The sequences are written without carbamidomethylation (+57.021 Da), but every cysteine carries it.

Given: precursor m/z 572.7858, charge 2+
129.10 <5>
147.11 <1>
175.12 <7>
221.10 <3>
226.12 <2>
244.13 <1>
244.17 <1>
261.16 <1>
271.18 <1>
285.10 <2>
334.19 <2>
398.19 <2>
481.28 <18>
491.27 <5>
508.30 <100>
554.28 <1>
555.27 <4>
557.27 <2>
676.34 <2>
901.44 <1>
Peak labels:
129.10,y1-H2O
147.11,y1
226.12,b2-H2O
244.13,b2
261.16,y2
901.44,y7
Assignment: DKTYNYVNK, very likely
PTMs: none | Molecular formula: C51H77N13O17

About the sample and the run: The digestion used trypsin. Mass spectrometer: Orbitrap Exploris 480.